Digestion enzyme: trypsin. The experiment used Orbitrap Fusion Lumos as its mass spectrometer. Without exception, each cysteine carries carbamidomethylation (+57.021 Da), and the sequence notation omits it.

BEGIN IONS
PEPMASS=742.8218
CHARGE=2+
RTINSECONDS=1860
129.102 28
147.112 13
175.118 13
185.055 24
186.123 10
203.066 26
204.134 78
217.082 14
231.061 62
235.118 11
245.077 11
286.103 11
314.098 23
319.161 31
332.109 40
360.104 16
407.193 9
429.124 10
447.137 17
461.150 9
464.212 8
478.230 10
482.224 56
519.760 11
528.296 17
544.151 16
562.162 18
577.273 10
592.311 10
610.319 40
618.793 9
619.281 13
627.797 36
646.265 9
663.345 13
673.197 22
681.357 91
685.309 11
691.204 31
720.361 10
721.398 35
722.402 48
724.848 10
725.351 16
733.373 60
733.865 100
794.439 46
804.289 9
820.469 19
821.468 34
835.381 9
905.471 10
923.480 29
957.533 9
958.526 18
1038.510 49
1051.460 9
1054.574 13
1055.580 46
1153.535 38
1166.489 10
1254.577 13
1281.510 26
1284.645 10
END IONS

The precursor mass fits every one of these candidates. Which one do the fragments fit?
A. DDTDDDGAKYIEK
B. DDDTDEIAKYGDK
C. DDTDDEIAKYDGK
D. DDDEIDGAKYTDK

C
Matches among the b and y ions: 13 for A, 18 for B, 23 for C and 5 for D.

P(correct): 99%
Interpreted peaks: 147.11 -> y1+ | 204.13 -> y2+ | 319.16 -> y3+ | 482.22 -> y4+ | 610.32 -> y5+ | 681.36 -> y6+ | 794.44 -> y7+ | 923.48 -> y8+ | 1038.51 -> y9+ | 519.76 -> y9++ | 1153.54 -> y10+ | 577.27 -> y10++ | 1254.58 -> y11+ | 627.80 -> y11++ | 685.31 -> y12++ | 231.06 -> b2+ | 332.11 -> b3+ | 447.14 -> b4+ | 562.16 -> b5+ | 691.20 -> b6+ | 804.29 -> b7+ | 1166.49 -> b10+ | 1281.51 -> b11+ | 129.10 -> y1-H2O+ | 186.12 -> y2-H2O+ | 464.21 -> y4-H2O+ | 592.31 -> y5-H2O+ | 663.35 -> y6-H2O+ | 905.47 -> y8-H2O+ | 618.79 -> y11-H2O++ | 619.28 -> y11-NH3++ | 314.10 -> b3-H2O+ | 429.12 -> b4-H2O+ | 544.15 -> b5-H2O+ | 673.20 -> b6-H2O+ | 203.07 -> a2+ | 217.08 -> internal-DT | 245.08 -> internal-DE | 360.10 -> internal-DDE | 407.19 -> internal-KYD | 461.15 -> internal-TDDE | 478.23 -> internal-AKYD